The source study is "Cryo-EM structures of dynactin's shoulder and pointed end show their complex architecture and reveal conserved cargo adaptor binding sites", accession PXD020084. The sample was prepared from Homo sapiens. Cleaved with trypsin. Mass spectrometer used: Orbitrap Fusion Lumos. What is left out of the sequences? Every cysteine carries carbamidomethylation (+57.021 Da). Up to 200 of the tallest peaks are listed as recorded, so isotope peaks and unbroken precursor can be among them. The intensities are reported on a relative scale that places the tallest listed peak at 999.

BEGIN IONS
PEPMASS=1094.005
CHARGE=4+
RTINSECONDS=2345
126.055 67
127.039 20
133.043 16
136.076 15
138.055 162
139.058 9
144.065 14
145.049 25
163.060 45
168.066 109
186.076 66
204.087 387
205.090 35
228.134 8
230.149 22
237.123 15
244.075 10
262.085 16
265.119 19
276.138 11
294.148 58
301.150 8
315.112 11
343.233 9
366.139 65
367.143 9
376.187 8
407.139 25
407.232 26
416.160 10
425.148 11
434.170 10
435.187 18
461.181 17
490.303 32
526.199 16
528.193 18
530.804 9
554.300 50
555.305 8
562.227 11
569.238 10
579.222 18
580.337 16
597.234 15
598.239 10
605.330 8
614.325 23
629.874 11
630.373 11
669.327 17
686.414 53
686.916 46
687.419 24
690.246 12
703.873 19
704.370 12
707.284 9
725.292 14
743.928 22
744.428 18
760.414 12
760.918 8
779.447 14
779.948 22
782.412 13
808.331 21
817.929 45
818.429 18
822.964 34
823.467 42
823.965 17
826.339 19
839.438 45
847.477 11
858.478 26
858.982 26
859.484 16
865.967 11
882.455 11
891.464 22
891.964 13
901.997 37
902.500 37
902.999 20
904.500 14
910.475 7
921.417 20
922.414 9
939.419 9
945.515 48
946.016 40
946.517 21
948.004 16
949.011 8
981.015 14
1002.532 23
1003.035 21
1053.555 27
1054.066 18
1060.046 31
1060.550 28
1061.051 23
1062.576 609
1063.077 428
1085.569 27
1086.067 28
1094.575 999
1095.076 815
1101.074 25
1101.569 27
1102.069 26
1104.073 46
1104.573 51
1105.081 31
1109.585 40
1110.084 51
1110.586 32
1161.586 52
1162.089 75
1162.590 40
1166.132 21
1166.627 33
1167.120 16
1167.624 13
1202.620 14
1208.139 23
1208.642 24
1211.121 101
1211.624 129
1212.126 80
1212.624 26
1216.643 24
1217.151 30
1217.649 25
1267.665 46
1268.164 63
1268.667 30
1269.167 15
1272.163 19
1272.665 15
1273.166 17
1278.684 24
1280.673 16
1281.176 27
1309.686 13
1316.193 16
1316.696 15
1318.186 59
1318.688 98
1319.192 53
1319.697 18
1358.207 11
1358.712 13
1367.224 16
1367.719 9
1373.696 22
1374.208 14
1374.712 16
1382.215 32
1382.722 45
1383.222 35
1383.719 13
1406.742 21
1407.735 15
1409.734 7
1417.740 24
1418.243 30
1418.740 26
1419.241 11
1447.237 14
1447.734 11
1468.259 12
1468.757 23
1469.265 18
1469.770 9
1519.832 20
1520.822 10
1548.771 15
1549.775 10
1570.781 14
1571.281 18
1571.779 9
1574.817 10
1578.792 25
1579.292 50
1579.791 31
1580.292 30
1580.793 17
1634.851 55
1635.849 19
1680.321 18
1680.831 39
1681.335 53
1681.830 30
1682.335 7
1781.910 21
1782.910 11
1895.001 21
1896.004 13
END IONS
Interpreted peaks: 847.477 (y_9); 904.500 (y_10 +G); 580.337 (y_12²⁺ +VR); 629.874 (y_13²⁺ +V); 686.414 (y_14²⁺ +L); 743.928 (y_15²⁺ +D); 779.447 (y_16²⁺ +A); 822.964 (y_17²⁺ +S); 858.478 (y_18²⁺ +A); 901.997 (y_19²⁺ +S); 945.515 (y_20²⁺ +S); 1002.532 (y_21²⁺ +N); 1060.046 (y_22²⁺ +D); 1109.585 (y_23²⁺ +V); 1166.132 (y_24²⁺ +I); 1216.643 (y_25²⁺ +T); 1280.673 (y_26²⁺ +Q); 1316.193 (y_27²⁺ +A); 265.119 (b_2 +YT); 425.148 (b_3 +C); 526.199 (b_4 +T); 597.234 (b_5 +A); 725.292 (b_6 +Q); 826.339 (b_7 +T); 1101.074 (y_23-NH3²⁺); 1208.139 (y_25-NH3²⁺); 1272.163 (y_26-NH3²⁺); 1358.207 (y_28-NH3²⁺); 407.139 (b_3-H2O); 579.222 (b_5-H2O); 808.331 (b_7-H2O); 921.417 (b_8-H2O); 237.123 (a_2); 569.238 (a_5); 138.055 (HexNAc fragment oxonium); 144.065 (HexNAc fragment oxonium); 168.066 (HexNAc-2H2O oxonium); 186.076 (HexNAc-H2O oxonium); 204.087 (HexNAc oxonium); 366.139 (HexHexNAc oxonium); 528.193 (Hex2HexNAc oxonium); 1578.792 (Y0²⁺); 1680.321 (Y1²⁺); 228.134 (int GGL); 244.075 (int TC-H2O); 262.085 (int TC); 301.150 (int TAQ); 434.170 (int TCTA); 461.181 (int CTAQ); 133.043 (immonium C(cam)); 136.076 (immonium Y); 139.058 (HexNAc fragment oxonium isotope); 205.090 (HexNAc oxonium isotope); 367.143 (HexHexNAc oxonium isotope); 598.239 (b_5 isotope); 630.373 (y_13²⁺ isotope); 686.916 (y_14²⁺ isotope); 687.419 (y_14²⁺ 2nd isotope); 744.428 (y_15²⁺ isotope); 779.948 (y_16²⁺ isotope); 823.467 (y_17²⁺ isotope); 823.965 (y_17²⁺ 2nd isotope); 858.982 (y_18²⁺ isotope); 859.484 (y_18²⁺ 2nd isotope); 902.500 (y_19²⁺ isotope); 902.999 (y_19²⁺ 2nd isotope); 922.414 (b_8-H2O isotope); 946.016 (y_20²⁺ isotope); 946.517 (y_20²⁺ 2nd isotope); 1003.035 (y_21²⁺ isotope); 1060.550 (y_22²⁺ isotope); 1061.051 (y_22²⁺ 2nd isotope); 1101.569 (y_23-NH3²⁺ isotope); 1102.069 (y_23-NH3²⁺ 2nd isotope); 1110.084 (y_23²⁺ isotope); 1110.586 (y_23²⁺ 2nd isotope); 1166.627 (y_24²⁺ isotope); 1167.120 (y_24²⁺ 2nd isotope); 1167.624 (y_24²⁺ 3rd isotope); 1208.642 (y_25-NH3²⁺ isotope); 1217.151 (y_25²⁺ isotope); 1217.649 (y_25²⁺ 2nd isotope); 1272.665 (y_26-NH3²⁺ isotope); 1273.166 (y_26-NH3²⁺ 2nd isotope); 1281.176 (y_26²⁺ isotope); 1316.696 (y_27²⁺ isotope); 1358.712 (y_28-NH3²⁺ isotope); 1579.292 (Y0²⁺ isotope); 1579.791 (Y0²⁺ 2nd isotope); 1580.292 (Y0²⁺ 3rd isotope); 1680.831 (Y1²⁺ isotope); 1681.335 (Y1²⁺ 2nd isotope); 1681.830 (Y1²⁺ 3rd isotope)
Proposed sequence: YTCTAQTIVDN[+1216.4229]SSASADLVVRGPPGPPGGLR
Posterior probability: 90%
Other possibilities: n/a
Monoisotopic mass: 4371.9898 Da
Explained intensity: 34%
Cleavages seen: 20 of 30
Measured neutral mass: 4371.991 Da
Order not fixed by the main ion series: Y1-T2, V20-R21, P23-R31